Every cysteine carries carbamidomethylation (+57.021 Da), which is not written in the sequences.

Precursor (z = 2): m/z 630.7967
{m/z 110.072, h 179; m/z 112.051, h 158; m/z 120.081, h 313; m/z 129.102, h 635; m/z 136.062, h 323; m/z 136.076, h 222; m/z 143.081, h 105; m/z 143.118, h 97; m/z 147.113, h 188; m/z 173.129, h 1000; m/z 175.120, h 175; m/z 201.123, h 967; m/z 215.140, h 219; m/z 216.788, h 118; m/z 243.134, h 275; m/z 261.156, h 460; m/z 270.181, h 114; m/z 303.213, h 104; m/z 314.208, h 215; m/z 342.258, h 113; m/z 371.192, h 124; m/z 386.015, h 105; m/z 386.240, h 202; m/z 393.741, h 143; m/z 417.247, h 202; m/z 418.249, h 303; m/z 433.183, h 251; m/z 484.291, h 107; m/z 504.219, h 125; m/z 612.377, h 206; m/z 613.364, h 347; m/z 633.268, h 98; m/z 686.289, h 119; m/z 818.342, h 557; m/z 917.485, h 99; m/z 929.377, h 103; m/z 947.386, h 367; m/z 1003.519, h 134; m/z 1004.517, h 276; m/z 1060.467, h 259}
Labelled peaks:
433.183: y3 +HYN
504.219: y4 +A
633.268: y5 +E
818.342: y7 +GQ
947.386: y8 +E
1060.467: y9 +L
201.123: b2 +SL
314.208: b3 +L
929.377: y8-H2O
173.129: a2
215.140: int LE-CO
243.134: int LE
110.072: immonium H
136.076: immonium Y
Sequence: SLLEGQEAHYN
Probability correct: 0.99
Also possible: n/a
Modified residues: none
Formula: C54H81N15O20
Calculated mass: 1259.5782 Da
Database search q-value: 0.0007
Protein: Keratin, type I cytoskeletal 19 (Krt19, P19001)
Protein positions: 385-395
Measured neutral mass: 1259.579 Da
Order taken from the database: S1-L2, G5-Q6, H9-N11

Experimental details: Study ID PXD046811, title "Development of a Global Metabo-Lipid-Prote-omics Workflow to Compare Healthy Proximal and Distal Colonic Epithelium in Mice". The sample comes from Mus musculus. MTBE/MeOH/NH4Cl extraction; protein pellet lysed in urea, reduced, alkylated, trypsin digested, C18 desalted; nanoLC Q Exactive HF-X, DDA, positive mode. Experimental condition: genotype: wild type; health: healthy. Proteolysis: trypsin. How were the spectra acquired? On Q Exactive HF-X, using HCD.